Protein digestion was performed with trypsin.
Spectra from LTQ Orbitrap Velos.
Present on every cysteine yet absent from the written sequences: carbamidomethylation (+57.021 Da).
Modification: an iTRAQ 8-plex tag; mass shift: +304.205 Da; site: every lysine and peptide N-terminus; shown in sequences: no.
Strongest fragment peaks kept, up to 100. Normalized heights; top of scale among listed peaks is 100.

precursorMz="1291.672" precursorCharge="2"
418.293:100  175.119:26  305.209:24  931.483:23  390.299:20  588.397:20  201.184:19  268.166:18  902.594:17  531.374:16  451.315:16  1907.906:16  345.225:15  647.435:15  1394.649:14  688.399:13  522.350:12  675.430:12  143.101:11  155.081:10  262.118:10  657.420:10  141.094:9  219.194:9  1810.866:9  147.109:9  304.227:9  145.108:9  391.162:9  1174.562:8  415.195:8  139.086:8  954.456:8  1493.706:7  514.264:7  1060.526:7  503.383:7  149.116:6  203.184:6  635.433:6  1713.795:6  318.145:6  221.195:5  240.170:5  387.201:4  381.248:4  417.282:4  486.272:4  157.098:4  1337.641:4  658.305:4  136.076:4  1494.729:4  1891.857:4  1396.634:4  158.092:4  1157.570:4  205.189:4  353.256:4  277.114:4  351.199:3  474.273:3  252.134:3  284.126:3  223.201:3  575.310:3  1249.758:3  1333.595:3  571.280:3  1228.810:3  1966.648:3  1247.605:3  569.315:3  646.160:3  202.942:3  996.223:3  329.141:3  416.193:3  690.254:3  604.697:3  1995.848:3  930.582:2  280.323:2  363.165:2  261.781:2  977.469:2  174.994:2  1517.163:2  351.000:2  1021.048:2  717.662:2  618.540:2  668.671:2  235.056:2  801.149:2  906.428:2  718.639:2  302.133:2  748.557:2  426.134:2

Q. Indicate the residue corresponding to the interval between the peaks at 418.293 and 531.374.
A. A residue mass of 113.084, that of leucine or isoleucine (L/I), matches the observed gap of 113.081.

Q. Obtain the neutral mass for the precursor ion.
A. Neutral mass = 2 × (m/z − 1.00728) = 2581.329 Da.

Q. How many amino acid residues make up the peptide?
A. Its length is 22 residues.

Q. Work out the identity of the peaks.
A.
ion	m/z
y1 +R	175.119
y3 +AV	345.225
y4 +E	474.273
y5 +T	575.310
y6 +L	688.399
y9 +GGQ[Deamidated]	931.483
y10 +E	1060.526
y11 +N	1174.562
y12 +Y	1337.641
y13 +G	1394.649
y14 +V	1493.706
y16 +GY	1713.795
y17 +P	1810.866
y18 +P	1907.906
y18 2+	954.456
b1 +L	418.293
b2 +I	531.374
b3 +G	588.397
b4 +S	675.430
y1-NH3	158.092
b4-H2O	657.420
a1	390.299
a2	503.383
a4	647.435
int PG	155.081
int VG	157.098
int PPG	252.134
int TEA	302.133
int PGY	318.145
int PPGY	415.195
int PPGYV	514.264
imm. Y	136.076
tag ion	305.209

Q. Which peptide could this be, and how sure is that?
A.
#1 LIGSPPGYVGYNEGGQ[Deamidated]LTEAVR (0.95)

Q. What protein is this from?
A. ATP-dependent clp protease ATP-binding subunit (clpC, A0A6B9XNB8), residues 601 to 622.

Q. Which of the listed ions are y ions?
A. y1, y3, y4, y5, y6, y9, y10, y11, y12, y13, y14, y16, y17 and y18.

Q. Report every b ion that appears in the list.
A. b1, b2, b3 and b4.